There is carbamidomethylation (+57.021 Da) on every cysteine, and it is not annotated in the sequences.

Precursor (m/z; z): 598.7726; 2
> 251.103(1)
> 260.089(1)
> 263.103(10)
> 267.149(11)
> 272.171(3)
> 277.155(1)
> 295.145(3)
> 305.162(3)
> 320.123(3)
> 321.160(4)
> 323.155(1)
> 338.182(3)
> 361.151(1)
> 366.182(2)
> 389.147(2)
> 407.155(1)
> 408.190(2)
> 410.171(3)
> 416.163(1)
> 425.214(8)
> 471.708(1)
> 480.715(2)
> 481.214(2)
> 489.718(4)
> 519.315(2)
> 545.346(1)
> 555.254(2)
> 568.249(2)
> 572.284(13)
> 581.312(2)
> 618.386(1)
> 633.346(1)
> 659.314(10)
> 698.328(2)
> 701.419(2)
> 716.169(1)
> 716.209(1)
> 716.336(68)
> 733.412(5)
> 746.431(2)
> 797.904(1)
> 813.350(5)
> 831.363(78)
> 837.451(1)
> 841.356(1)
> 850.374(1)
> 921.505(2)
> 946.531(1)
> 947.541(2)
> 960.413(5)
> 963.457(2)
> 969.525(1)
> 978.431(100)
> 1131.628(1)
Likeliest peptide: AFFDGSFSYR
Match confidence: almost certain
Also possible: none
PTMs: none
Calculated monoisotopic mass: 1195.5298 Da
Precursor error: +0.7 ppm
Cleavages seen: 7 of 9
Taxon: Myxococcus xanthus
Measured neutral mass: 1195.531 Da
Termini: one end was not made by the enzyme
Peak identities:
> 251.103(1) = int. SY
> 260.089(1) = int. DGS
> 263.103(10) = int. FD
> 267.149(11) = int. FF-CO
> 272.171(3) = none
> 277.155(1) = none
> 295.145(3) = int. FF
> 305.162(3) = none
> 320.123(3) = int. FDG
> 321.160(4) = none
> 323.155(1) = none
> 338.182(3) = y2
> 361.151(1) = none
> 366.182(2) = b3
> 389.147(2) = none
> 407.155(1) = int. FDGS
> 408.190(2) = y3-NH3
> 410.171(3) = int. FFD
> 416.163(1) = none
> 425.214(8) = y3
> 471.708(1) = none
> 480.715(2) = y8-H2O++
> 481.214(2) = y8-H2O++ isotope
> 489.718(4) = y8++
> 519.315(2) = none
> 545.346(1) = none
> 555.254(2) = y4-NH3
> 568.249(2) = none
> 572.284(13) = y4
> 581.312(2) = none
> 618.386(1) = none
> 633.346(1) = none
> 659.314(10) = y5
> 698.328(2) = y6-H2O
> 701.419(2) = none
> 716.169(1) = none
> 716.209(1) = none
> 716.336(68) = y6
> 733.412(5) = none
> 746.431(2) = none
> 797.904(1) = none
> 813.350(5) = y7-H2O
> 831.363(78) = y7
> 837.451(1) = none
> 841.356(1) = b8-H2O
> 850.374(1) = none
> 921.505(2) = none
> 946.531(1) = none
> 947.541(2) = none
> 960.413(5) = y8-H2O
> 963.457(2) = none
> 969.525(1) = none
> 978.431(100) = y8
> 1131.628(1) = none

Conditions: Derived from Myxococcus xanthus DK 1622. The sample: strain: DK1622 background; material: cells. The proteins underwent trypsin digestion. Fragmentation was carried out by HCD, with Orbitrap Exploris 480 as the instrument.